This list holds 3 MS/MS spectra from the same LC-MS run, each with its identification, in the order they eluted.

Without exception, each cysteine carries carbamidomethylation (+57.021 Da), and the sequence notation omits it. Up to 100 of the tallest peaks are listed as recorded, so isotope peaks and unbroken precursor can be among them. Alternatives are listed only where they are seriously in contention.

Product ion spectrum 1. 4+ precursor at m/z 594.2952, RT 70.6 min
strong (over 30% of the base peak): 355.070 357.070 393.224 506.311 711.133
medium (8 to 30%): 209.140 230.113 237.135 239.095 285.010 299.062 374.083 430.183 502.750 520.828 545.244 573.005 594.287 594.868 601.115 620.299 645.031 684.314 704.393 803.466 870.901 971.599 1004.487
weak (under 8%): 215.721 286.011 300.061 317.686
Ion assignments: 704.393 (y5), 1004.487 (y8), 502.750 (y8^2), 684.314 (y11^2), 870.901 (y15^2), 237.135 (b2), 393.224 (b4), 506.311 (b5), 317.686 (b6^2), 209.140 (a2)
First choice: HVGVLQGSTQEAYANDNWRTK (90%)

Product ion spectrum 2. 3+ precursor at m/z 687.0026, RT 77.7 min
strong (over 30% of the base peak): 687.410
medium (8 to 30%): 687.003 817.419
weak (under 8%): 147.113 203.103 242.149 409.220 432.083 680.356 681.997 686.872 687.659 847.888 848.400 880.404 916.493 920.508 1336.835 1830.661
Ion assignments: 147.113 (y1), 680.356 (y6), 817.419 (y7), 409.220 (y7^2), 916.493 (y8), 203.103 (b2), 847.888 (b15^2), 687.003 (parent^3)
First choice: TTGEHEVNFQVHSEVFAK (90%)

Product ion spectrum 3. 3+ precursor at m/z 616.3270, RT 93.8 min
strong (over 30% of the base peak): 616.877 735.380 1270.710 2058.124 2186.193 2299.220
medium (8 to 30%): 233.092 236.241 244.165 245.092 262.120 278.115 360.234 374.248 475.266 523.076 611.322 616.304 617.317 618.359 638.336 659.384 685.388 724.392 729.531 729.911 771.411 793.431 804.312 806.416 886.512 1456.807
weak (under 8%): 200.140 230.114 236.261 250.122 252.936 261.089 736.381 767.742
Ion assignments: 374.248 (y3), 659.384 (y6), 886.512 (y8), 1270.710 (y12), 685.388 (y13^2), 1456.807 (y14), 793.431 (y15^2), 262.120 (b2), 245.092 (b2-NH3)
First choice: FNESVDVAVNLGIDARK (90%)

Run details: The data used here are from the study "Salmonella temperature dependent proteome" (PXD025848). Sample species: Salmonella enterica subsp. enterica serovar Typhimurium str. 14028S. The study examines how Salmonella Typhimurium adapts its proteome to growth outside the host, combining nutrient-rich (LB) or minimal (PCN) medium with growth temperatures from 8 °C to 37 °C. Whole-cell lysates of wild-type cultures at late-log phase were analysed by label-free quantification, with three biological replicates per condition. Each lower temperature was compared with 37 °C in the same medium. Late-log cells lysed in 9.3 M urea; DTT reduction, iodoacetamide alkylation, LysC/trypsin digestion; nano-LC on PepMap C18 (50 cm, 180 min gradient) with Q Exactive Plus, data-dependent MS/MS, label-free quantification. Recorded for this sample: strain: 14028s (NCTC 12023); genotype: wild type; material: whole cell lysate; treatment: growth temperature 20 °C; medium: LB medium. Proteins were digested with trypsin.